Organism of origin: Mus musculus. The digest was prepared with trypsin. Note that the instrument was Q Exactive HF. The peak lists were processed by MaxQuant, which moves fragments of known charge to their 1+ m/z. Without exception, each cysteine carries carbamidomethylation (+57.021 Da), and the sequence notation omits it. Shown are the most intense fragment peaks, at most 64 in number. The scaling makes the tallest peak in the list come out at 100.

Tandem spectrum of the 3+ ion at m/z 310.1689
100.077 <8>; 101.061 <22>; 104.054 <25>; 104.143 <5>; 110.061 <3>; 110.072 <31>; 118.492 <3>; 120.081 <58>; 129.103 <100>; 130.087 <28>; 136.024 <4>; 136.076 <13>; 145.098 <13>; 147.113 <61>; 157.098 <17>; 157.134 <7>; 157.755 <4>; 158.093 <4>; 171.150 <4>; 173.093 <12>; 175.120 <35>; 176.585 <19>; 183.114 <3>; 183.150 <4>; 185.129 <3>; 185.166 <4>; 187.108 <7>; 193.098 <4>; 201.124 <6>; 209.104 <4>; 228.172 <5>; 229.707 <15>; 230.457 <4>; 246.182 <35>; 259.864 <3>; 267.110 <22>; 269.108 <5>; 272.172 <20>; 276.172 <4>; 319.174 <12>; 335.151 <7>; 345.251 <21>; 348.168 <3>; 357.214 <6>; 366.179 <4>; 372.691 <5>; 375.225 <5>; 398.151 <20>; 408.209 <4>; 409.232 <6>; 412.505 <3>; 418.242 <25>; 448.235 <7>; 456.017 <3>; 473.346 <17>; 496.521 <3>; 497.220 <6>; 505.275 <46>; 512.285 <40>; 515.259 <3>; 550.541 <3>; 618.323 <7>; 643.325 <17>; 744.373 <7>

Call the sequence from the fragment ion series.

Precursor: m/z 310.1689; charge: 3+; neutral mass: 927.485 Da.

The y series goes from the C-terminus, and its starting value is water plus a proton (19.018):
y1 147.113: +128.095 = K
y2 246.182: +99.069 = V
y3 375.225: +129.043 = E
y4 512.285: +137.060 = H
y5 643.325: +131.040 = M
y6 744.373: +101.048 = T
Subtracting the last y ion from MH+: 184.12 = a gap (could be A + L/I, in either order)

What the steps support is (184.12 Da)TMHEVK; they leave the rest open.

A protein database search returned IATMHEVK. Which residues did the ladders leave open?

IA accounts for the 184.12 gap (calc. 184.121).
Peptide mass: 927.485 Da (calculated).

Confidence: very high
Peak labels:
104.054 → Imm-M
110.072 → Imm-H
129.103 → y1-H2O+
130.087 → y1-NH3+
147.113 → y1+
157.134 → a2+
185.129 → b2+
228.172 → y2-H2O+
246.182 → y2+
348.168 → internal-HEV-H2O
357.214 → y3-H2O+
366.179 → internal-HEV
372.691 → y6++
375.225 → y3+
398.151 → internal-MHE
408.209 → y7++
497.220 → internal-MHEV
512.285 → y4+
643.325 → y5+
744.373 → y6+